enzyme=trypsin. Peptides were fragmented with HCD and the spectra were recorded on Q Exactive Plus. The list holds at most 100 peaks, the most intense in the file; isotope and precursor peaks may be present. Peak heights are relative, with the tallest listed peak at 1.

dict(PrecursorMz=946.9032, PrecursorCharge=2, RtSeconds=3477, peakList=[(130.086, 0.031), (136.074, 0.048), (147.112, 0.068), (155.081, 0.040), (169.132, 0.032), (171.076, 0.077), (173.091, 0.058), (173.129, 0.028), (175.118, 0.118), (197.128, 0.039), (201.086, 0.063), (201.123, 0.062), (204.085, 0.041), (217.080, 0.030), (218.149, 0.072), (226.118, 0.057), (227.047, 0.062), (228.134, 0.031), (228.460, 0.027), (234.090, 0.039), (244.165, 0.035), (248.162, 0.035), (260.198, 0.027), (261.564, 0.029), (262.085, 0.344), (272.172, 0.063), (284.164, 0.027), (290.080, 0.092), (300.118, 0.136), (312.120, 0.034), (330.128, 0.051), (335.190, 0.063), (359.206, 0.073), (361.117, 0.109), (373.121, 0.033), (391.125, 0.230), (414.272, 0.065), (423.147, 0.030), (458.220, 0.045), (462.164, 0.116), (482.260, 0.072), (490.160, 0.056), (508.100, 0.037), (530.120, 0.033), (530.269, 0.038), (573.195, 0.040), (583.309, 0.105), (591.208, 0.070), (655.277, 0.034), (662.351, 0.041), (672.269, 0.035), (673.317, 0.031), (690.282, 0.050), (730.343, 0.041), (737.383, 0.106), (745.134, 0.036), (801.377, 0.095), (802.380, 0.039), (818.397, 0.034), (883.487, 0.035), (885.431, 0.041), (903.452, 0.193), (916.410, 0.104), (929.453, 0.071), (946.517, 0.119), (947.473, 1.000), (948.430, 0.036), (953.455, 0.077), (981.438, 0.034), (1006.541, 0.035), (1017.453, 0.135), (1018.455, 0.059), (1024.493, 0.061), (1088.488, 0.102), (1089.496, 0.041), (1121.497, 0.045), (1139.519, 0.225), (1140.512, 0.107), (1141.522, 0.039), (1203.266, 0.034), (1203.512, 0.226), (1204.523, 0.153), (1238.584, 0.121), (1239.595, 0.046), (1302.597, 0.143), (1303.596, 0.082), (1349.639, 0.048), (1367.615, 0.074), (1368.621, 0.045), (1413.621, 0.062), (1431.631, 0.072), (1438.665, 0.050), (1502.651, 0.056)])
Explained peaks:
147.112  y1 +K
248.162  y2 +T
335.190  y3 +S
482.260  y4 +F
583.309  y5 +T
730.343  y6 +M[+15.9949]
801.377  y7 +A
916.410  y8 +D
1017.453  y9 +T
1088.488  y10 +A
1203.512  y11 +D
1302.597  y12 +V
1431.631  y13 +E
1502.651  y14 +A
262.085  b2 +TC[+57.0215]
391.125  b3 +E
462.164  b4 +A
591.208  b5 +E
690.282  b6 +V
130.086  y1-NH3
737.383  y7-CH4SO
953.455  y9-CH4SO
1024.493  y10-CH4SO
1139.519  y11-CH4SO
1238.584  y12-CH4SO
1413.621  y13-H2O
1438.665  y14-CH4SO
373.121  b3-H2O
573.195  b5-H2O
672.269  b6-H2O
234.090  a2
155.081  int(AT-H2O)
173.091  int(AT)
201.086  int(EA)
217.080  int(TD)
290.080  int(C[+57.0215]E)
312.120  int(EAE-H2O)
330.128  int(EAE)
361.117  int(C[+57.0215]EA)
490.160  int(C[+57.0215]EAE)
802.380  y7 iso1
1018.455  y9 iso1
1089.496  y10 iso1
1204.523  y11 iso1
1239.595  y12-CH4SO iso1
1303.596  y12 iso1
First choice: TC[+57.0215]EAEVDATDAM[+15.9949]TFSTK, probability 0.90
Chemical formula: C76H121N19O33S2
Monoisotopic mass: 1891.7816 Da
Share of listed intensity explained: 53%
Bond coverage: 15 of 16
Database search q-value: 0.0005
Residues the ladder does not order: T1-C2